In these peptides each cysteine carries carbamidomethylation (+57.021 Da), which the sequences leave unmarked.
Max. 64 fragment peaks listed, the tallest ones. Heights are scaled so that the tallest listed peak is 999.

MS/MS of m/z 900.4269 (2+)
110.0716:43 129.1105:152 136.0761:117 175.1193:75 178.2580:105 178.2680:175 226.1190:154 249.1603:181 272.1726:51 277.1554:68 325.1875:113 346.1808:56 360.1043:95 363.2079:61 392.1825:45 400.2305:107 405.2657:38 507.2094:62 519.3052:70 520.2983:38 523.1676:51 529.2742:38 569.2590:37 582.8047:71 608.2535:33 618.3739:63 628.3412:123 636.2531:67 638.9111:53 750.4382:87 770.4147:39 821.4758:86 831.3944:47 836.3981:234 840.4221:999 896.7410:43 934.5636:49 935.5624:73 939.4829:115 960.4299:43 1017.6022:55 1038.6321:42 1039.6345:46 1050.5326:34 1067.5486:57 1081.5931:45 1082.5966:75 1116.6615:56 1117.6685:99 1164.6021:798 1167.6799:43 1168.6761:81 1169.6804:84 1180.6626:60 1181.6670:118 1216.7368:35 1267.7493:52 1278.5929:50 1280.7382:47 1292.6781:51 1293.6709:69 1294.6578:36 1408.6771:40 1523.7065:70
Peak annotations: y1 = 175.1193, y2 = 272.1726, y3 = 400.2305, y4 = 529.2742, y5 = 628.3412, y7 = 840.4221, y8 = 939.4829, y9 = 1067.5486, y10 = 1164.6021, y10++ = 582.8047, y12 = 1408.6771, y13 = 1523.7065, b2 = 277.1554, b3 = 392.1825, b4 = 507.2094, b5 = 636.2531, b8 = 960.4299, y9-NH3 = 1050.5326, a2 = 249.1603, a5 = 608.2535, internal PQ = 226.1190, internal PQV = 325.1875, internal DDE = 360.1043, internal PDVEQ = 569.2590, imm(Y) = 136.0761
Rank 1: YLDDEPQVPDVEQPR (confident)
Modified residues: none; Formula: C78H118N20O29; Calculated mass: 1798.8374 Da; Explained intensity: 57%; From protein: Hypothetical conserved protein (RHE_CH03563, Q2K4B7); Position in protein: 61-75; Order taken from the database: Y1-L2, P9-D10

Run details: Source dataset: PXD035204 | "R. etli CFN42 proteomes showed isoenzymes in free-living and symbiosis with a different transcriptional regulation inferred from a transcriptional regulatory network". The material is from Rhizobium etli CFN 42. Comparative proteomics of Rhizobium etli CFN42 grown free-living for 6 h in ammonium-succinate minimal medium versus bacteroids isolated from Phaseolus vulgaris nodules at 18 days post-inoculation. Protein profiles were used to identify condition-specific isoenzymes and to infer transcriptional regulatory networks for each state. The digesting enzyme was trypsin. Measured on LTQ (HCD).